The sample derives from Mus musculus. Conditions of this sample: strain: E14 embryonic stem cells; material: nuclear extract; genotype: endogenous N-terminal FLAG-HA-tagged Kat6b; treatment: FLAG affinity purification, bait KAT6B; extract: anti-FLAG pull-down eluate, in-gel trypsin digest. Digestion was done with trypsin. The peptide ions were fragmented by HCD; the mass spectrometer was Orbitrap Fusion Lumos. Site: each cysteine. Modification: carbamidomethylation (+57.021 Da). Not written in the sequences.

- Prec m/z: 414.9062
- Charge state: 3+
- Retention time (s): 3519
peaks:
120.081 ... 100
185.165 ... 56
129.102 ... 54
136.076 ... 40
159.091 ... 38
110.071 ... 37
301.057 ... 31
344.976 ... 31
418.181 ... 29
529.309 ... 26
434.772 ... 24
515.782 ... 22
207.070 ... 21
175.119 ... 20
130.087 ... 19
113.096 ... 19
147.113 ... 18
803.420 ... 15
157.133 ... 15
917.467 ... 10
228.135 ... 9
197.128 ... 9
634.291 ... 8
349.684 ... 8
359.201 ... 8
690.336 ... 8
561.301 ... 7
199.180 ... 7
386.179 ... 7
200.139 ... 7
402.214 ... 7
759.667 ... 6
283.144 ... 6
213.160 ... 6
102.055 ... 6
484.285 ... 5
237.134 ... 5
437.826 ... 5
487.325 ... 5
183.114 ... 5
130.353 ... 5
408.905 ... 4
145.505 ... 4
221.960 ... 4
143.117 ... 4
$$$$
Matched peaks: 147.113 -> y1 +K, 561.301 -> y4 +ERE, 690.336 -> y5 +E, 803.420 -> y6 +L, 402.214 -> y6^2+, 917.467 -> y7 +N, 515.782 -> y8^2+ +I, 213.160 -> b2 +LV, 484.285 -> b8^2+, 129.102 -> y1-H2O, 130.087 -> y1-NH3, 185.165 -> a2, 408.905 -> precursor-H2O^3+, 102.055 -> imm(E)
Putative IDs: {"LVINLEEREK": "99%"}
Mods: none
Chemical formula: C54H95N15O18
Precursor error: -0.9 ppm
Share of listed intensity explained: 31%
Backbone bonds with an ion: 7 of 9
Protein match: Polycomb group RING finger protein 6 (Pcgf6, Q99NA9)
Taxon: Mus musculus
Measured neutral mass: 1241.697 Da